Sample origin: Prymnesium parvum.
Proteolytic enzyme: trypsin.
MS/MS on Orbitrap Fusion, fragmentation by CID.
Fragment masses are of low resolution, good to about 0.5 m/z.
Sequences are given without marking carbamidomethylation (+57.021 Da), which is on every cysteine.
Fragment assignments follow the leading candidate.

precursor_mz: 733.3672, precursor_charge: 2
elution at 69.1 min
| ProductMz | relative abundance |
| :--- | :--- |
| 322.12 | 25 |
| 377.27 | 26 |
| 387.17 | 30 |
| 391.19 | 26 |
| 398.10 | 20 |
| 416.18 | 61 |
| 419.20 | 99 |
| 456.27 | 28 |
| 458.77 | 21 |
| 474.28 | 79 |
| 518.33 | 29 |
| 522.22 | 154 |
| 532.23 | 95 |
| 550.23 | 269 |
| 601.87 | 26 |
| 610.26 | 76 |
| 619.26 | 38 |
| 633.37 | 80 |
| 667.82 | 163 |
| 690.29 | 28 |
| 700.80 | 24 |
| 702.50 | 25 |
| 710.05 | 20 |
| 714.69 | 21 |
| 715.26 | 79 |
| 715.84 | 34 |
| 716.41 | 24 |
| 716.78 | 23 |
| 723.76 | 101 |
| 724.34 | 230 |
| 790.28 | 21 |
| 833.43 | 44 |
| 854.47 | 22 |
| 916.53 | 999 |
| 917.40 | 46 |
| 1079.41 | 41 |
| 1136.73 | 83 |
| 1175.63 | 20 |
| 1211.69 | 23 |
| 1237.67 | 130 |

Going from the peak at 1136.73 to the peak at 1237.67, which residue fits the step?
With a residue mass of 101.05, threonine (T) matches the gap of 100.94.

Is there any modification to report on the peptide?
No.

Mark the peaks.
419.20 is y4; 633.37 is y6 +TL; 916.53 is y9 +PSV; 458.77 is y9²⁺; 1136.73 is y11 +GY; 1237.67 is y12 +T; 667.82 is y13²⁺ +P; 387.17 is b4; 550.23 is b5 +Y; 833.43 is b8 +PSV; 1175.63 is b11 +TLQ; 522.22 is a5; 619.26 is a6; 532.23 is b5-H2O or y5; 724.34 is precursor-H2O²⁺; 917.40 is y9+i

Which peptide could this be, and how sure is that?
MPTGYPSVTLQGSK 99%

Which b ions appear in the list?
b4, b5, b8 and b11.

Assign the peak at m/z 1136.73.
The ion observed at m/z 1136.73 is y11. It represents the last 11 residues (GYPSVTLQGSK), charge 1+.

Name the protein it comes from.
Uncharacterized protein (AB1Y20_011608, A0AB34IHX1), residues 187 to 200.

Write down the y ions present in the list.
y4, y6, y9, y11, y12 and y13.